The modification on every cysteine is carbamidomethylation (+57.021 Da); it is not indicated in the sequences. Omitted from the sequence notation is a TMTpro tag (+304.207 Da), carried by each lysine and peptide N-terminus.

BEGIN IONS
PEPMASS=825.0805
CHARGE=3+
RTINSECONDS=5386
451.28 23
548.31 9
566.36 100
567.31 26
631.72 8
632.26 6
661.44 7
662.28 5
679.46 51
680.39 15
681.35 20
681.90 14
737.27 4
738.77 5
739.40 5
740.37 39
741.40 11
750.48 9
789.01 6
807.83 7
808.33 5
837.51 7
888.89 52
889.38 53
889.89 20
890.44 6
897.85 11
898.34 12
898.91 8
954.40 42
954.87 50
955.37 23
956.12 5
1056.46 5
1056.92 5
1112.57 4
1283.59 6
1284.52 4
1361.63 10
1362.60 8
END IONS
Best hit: ANSYPYDFVDCSAIDK
How sure: 99%
PTMs: only the fixed ones
Matched intensity: 66%
Cleavages seen: 9 of 15
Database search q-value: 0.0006
Order taken from the database: A1-Y4, P5-Y6, D7-F8, C11-S12
Labelled peaks:
- 451.28: y(1)
- 566.36: y(2)
- 679.46: y(3)
- 750.48: y(4)
- 1112.57: y(7)
- 737.27: y(10) 2+
- 740.37: b(4)
- 631.72: b(8) 2+
- 1361.63: b(9)
- 681.35: b(9) 2+
- 738.77: b(10) 2+
- 898.34: b(13) 2+
- 954.87: b(14) 2+
- 548.31: y(2)-H2O
- 661.44: y(3)-H2O
- 889.38: b(13)-H2O 2+
- 567.31: y(2) isotope
- 680.39: y(3) isotope
- 741.40: b(4) isotope
- 1362.60: b(9) isotope

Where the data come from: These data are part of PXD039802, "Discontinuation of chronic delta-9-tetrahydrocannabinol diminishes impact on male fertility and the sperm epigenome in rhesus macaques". Sampled organism(s): Macaca mulatta. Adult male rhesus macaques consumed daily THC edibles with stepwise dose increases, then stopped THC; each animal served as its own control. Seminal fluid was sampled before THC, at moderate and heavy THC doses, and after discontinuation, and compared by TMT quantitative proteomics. Recorded for this sample: run type: fraction series; material: seminal fluid; mixed conditions: pre-THC, moderate THC, heavy THC and post-discontinuation samples plus pooled reference. Protein digestion was performed with trypsin. MS instrument: Orbitrap Fusion. Fragments were measured at unit resolution, so match them within 0.5 m/z.